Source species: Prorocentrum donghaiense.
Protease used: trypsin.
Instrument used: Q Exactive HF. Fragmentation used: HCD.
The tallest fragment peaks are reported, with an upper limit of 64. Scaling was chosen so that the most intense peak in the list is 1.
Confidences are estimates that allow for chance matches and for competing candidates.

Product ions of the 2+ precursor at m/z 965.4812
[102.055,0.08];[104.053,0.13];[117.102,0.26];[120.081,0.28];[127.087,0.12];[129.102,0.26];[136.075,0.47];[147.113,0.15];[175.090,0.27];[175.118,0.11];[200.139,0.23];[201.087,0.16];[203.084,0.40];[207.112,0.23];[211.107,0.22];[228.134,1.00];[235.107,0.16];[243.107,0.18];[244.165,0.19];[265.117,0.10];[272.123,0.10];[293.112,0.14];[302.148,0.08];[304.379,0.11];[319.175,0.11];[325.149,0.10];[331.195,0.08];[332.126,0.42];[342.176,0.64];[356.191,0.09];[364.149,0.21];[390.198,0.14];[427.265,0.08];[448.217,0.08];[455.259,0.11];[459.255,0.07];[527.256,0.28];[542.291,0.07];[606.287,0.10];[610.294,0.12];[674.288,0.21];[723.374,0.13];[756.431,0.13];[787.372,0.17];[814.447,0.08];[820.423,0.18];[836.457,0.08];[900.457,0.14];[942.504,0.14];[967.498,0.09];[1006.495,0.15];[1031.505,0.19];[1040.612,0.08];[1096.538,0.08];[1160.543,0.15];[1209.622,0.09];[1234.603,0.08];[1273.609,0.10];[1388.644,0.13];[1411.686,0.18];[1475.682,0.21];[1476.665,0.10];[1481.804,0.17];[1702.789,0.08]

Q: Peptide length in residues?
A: 16 amino acid residues.

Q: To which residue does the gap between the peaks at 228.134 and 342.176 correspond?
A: Gap: 114.042 | Match: asparagine (N) | Residue mass: 114.043

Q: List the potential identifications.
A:
1. VQNLSDLEMLLM[Oxidation]HNEK (prob. 0.90)

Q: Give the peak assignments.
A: 102.055: imm(E), 104.053: imm(M), 129.102: y(1)-H2O, 147.113: y(1), 200.139: a(2), 211.107: b(2)-NH3, 228.134: b(2), 325.149: b(3)-NH3, 342.176: b(3), 356.191: int QNL, 390.198: y(3), 427.265: a(4), 455.259: b(4), 527.256: y(4), 542.291: b(5), 610.294: y(5)-CH4SO, 674.288: y(5), 723.374: y(6)-CH4SO, 787.372: y(6), 836.457: y(7)-CH4SO, 900.457: y(7), 967.498: y(8)-CH4SO, 1031.505: y(8), 1096.538: y(9)-CH4SO, 1160.543: y(9), 1209.622: y(10)-CH4SO, 1273.609: y(10), 1388.644: y(11), 1411.686: y(12)-CH4SO, 1475.682: y(12), 1702.789: y(14)

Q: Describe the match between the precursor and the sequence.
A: The m/z should be 965.4741 in theory, so the error is +7.4 ppm.